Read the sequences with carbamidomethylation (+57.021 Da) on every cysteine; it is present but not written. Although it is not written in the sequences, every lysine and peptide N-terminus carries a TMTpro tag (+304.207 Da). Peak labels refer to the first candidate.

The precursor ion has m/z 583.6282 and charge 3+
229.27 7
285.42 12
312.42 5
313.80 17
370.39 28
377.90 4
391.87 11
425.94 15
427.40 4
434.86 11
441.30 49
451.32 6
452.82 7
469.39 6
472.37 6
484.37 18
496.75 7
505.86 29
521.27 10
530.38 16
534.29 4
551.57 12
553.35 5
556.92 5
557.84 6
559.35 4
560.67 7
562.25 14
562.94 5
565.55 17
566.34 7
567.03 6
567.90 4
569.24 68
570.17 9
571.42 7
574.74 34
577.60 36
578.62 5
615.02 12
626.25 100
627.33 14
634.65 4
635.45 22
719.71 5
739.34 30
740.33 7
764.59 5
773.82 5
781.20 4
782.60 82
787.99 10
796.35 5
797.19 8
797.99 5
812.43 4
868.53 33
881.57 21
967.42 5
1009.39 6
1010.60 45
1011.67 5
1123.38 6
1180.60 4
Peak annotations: 285.42 (y4^2); 312.42 (y2); 313.80 (y5^2); 370.39 (y6^2); 425.94 (y7-H2O^2); 434.86 (y7^2); 441.30 (b6^2); 472.37 (y3); 484.37 (y8^2); 505.86 (b7^2); 521.27 (b2); 557.84 (y9^2); 562.25 (b8^2); 569.24 (y4); 570.17 (y4 13C); 615.02 (y11^2); 626.25 (y5); 627.33 (y5 13C); 635.45 (b4); 719.71 (b11^2); 739.34 (y6); 740.33 (y6 13C); 782.60 (b5); 787.99 (b12^2); 868.53 (y7); 881.57 (b6); 967.42 (y8); 1010.60 (b7); 1011.67 (b7 13C); 1180.60 (b9)
Best candidate: TN[+0.9840]GGFVELGPCHR
Reliability: probable, 95%
Molecular formula: C69[13C]7H118N20[15N]2O23S
Monoisotopic mass: 1747.8636 Da
Mass error: -0.5 ppm
Bonds covered: 10 of 12
Protein: N-acetylgalactosaminyltransferase 7 (GALNT7, Q86SF2)

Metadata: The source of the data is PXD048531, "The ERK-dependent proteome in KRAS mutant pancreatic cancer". Sample from Homo sapiens. Experimental condition: material: cultured cells; health: pancreatic ductal adenocarcinoma (KRAS mutant); extract: total peptides (global proteome); multiplexed conditions: SCH772984 1 uM vs vehicle (DMSO), 1 h and 24 h; fraction: 15. The proteins underwent trypsin digestion. Peptides were fragmented with CID and the spectra were recorded on Orbitrap Fusion Lumos. Fragment tolerance: 0.5 m/z.